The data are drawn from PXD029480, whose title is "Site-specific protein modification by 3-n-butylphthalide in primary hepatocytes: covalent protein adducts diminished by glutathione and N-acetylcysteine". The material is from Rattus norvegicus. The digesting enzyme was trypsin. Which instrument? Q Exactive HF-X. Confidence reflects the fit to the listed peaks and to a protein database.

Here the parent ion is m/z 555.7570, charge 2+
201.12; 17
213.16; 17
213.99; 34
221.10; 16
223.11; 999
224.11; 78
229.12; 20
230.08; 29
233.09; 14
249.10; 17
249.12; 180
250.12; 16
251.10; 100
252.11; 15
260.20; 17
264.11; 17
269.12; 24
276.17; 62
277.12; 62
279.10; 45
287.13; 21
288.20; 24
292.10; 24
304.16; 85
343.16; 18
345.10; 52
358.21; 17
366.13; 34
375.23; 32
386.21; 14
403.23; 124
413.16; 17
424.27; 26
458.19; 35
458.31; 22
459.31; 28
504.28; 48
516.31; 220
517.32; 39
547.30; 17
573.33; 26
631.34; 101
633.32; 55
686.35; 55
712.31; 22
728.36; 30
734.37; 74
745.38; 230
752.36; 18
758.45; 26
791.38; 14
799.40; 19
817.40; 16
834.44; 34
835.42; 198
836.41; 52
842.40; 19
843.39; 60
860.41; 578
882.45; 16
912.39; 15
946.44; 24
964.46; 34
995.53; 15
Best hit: SYDNDLVER
Chance of being right: 0.99
Next best: none
Elemental formula: C46H71N13O19 | Theoretical neutral mass: 1109.4989 Da | Bonds covered: 6 of 8 | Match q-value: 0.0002 | Source protein: Long-chain-fatty-acid--CoA ligase 1 (Acsl1, P18163) | Protein positions: 230-238 | Species: Rattus norvegicus | Observed mass: 1109.499 Da | Termini: one end was not made by the enzyme | Order not shown by the fragments: S1-Y2, E8-R9
Peak assignments: 213.16 int LV; 223.11 a2; 233.09 b2-H2O; 251.10 b2; 287.13 y2-NH3; 304.16 y2; 343.16 int NDL; 345.10 int DND; 366.13 b3; 386.21 y3-NH3; 403.23 y3; 458.19 int DNDL; 516.31 y4; 631.34 y5; 728.36 y6-NH3; 745.38 y6; 842.40 y7-H2O; 843.39 y7-NH3; 860.41 y7